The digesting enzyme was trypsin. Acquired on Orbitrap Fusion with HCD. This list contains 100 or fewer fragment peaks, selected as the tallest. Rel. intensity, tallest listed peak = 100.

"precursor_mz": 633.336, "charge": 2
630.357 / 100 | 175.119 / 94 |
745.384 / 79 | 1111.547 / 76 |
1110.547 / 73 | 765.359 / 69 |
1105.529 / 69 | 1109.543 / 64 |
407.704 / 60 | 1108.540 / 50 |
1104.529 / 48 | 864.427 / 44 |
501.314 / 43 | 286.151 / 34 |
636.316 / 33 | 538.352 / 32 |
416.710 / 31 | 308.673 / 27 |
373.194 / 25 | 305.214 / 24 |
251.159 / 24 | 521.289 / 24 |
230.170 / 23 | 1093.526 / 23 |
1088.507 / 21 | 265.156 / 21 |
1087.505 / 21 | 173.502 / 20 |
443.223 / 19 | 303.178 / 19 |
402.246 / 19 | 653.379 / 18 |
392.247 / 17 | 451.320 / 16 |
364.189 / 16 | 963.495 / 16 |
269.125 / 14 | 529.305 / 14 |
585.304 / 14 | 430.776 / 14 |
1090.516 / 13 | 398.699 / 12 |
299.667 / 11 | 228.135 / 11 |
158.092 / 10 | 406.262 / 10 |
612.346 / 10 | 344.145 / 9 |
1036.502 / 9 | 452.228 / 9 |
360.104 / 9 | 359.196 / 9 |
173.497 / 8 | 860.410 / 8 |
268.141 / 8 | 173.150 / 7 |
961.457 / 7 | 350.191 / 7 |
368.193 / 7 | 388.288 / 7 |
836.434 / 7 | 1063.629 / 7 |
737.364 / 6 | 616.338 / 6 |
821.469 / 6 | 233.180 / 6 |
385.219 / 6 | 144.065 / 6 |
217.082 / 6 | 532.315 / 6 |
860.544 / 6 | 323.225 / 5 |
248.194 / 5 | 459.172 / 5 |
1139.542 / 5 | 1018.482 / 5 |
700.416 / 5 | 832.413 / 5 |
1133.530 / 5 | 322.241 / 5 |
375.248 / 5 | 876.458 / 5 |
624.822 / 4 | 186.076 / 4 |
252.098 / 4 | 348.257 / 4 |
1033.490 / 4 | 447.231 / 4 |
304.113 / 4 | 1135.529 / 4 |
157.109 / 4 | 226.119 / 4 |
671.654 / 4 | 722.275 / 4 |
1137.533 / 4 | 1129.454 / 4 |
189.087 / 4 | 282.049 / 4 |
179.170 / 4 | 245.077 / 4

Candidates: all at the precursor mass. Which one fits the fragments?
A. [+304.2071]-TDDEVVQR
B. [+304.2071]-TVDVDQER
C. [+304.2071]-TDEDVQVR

A - [+304.2071]-TDDEVVQR.

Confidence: confident
Ion assignments: 175.12 y(1) +R | 303.18 y(2) +Q | 402.25 y(3) +V | 501.31 y(4) +V | 251.16 y(4)^2 | 630.36 y(5) +E | 745.38 y(6) +D | 373.19 y(6)^2 | 860.41 y(7) +D | 406.26 b(1) +[+304.2071]-T | 521.29 b(2) +D | 636.32 b(3) +D | 765.36 b(4) +E | 864.43 b(5) +V | 963.50 b(6) +V | 157.11 y(1)-H2O | 158.09 y(1)-NH3 | 286.15 y(2)-NH3 | 385.22 y(3)-NH3 | 612.35 y(5)-H2O | 364.19 y(6)-H2O^2 | 737.36 a(4) | 836.43 a(5) | 624.82 precursor-NH3^2 | 344.15 int DEV | 360.10 int DDE | 459.17 int DDEV | 305.21 whole tag